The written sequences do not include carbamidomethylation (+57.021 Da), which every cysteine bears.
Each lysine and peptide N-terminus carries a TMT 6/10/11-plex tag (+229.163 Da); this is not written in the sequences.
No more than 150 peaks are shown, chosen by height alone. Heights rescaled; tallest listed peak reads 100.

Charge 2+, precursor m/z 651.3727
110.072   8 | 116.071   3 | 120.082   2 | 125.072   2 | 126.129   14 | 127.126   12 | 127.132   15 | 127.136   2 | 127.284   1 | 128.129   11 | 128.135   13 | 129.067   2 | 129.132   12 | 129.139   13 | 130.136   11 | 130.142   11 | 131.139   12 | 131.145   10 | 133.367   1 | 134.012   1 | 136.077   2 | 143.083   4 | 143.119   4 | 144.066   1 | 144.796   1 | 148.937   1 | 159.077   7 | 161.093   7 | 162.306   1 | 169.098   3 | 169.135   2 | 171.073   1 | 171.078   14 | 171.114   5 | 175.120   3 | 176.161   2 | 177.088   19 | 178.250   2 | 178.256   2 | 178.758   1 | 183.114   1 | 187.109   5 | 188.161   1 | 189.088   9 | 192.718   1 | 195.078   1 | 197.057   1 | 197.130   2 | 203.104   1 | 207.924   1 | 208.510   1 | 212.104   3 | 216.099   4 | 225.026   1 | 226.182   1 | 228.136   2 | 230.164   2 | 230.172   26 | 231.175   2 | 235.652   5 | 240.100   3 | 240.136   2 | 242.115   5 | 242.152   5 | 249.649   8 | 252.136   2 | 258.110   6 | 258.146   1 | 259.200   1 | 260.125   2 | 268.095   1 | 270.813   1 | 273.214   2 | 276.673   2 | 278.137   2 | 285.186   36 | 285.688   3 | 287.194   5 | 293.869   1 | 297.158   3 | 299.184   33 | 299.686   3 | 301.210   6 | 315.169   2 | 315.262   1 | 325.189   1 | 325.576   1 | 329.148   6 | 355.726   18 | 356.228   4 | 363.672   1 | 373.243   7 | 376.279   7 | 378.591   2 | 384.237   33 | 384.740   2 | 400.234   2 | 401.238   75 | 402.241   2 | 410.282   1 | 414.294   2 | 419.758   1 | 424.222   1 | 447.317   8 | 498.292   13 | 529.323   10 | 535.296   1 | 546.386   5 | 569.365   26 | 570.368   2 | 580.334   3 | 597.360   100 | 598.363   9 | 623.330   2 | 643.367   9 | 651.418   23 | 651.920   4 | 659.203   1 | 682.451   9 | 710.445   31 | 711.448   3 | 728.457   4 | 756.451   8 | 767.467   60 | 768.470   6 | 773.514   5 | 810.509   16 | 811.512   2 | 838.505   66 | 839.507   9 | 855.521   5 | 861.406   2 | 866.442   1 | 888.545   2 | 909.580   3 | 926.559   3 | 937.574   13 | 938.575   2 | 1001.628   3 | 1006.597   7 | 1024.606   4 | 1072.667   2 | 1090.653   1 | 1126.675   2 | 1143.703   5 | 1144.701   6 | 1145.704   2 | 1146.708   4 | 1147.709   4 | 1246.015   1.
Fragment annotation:
mz,ion
177.088,y_2 +SA
278.137,y_3 +T
287.194,b_1 +G
401.238,b_2 +N
498.292,b_3 +P
597.360,b_4 +V
710.445,b_5 +I
767.467,b_6 +G
838.505,b_7 +A
937.574,b_8 +V
1024.606,b_9 +S
159.077,y_2-H2O
260.125,y_3-H2O
580.334,b_4-NH3
1006.597,b_9-H2O
259.200,a_1
373.243,a_2
569.365,a_4
682.451,a_5
810.509,a_7
909.580,a_8
129.067,GA internal
143.119,IG-CO internal
161.093,ST-CO internal
169.098,VS-H2O internal
169.135,PV-CO internal
171.078,ST-H2O internal
171.114,IG internal
187.109,VS internal
189.088,ST internal
197.130,PV internal
212.104,NP internal
228.136,GAV internal
240.136,AVS-H2O internal
242.152,IGA internal
258.146,AVS internal
315.169,GAVS internal
230.172,cleaved tag
126.129,reporter ion
127.126,reporter ion
127.132,reporter ion
127.136,reporter ion
128.129,reporter ion
128.135,reporter ion
129.132,reporter ion
129.139,reporter ion
130.136,reporter ion
130.142,reporter ion
131.139,reporter ion
131.145,reporter ion
231.175,cleaved tag isotope
402.241,b_2 isotope
570.368,a_4 isotope
598.363,b_4 isotope
711.448,b_5 isotope
768.470,b_6 isotope
811.512,a_7 isotope
839.507,b_7 isotope
938.575,b_8 isotope
Putative IDs:
1. GNPVIGAVSTSA: 0.99
Formula: C53[13C]4H97N14[15N]O19; Calculated mass: 1300.7190 Da; Error: +9.1 ppm; Intensity explained: 66%; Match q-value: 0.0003; From protein: Putative cell wall binding repeat 2-containing protein (Dhaf_4483, B8FWI6); Neutral mass: 1300.731 Da; Cleavage: one end was not made by the enzyme

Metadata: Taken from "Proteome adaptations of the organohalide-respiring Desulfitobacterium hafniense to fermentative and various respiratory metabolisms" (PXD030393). Sample from Desulfitobacterium hafniense DCB-2. The sample: strain: DCB-2; material: cells; extract: OFF-Gel peptide fraction; fraction: 04. Proteins were cut into peptides with trypsin. Spectra from Orbitrap Fusion Lumos, fragmentation method HCD.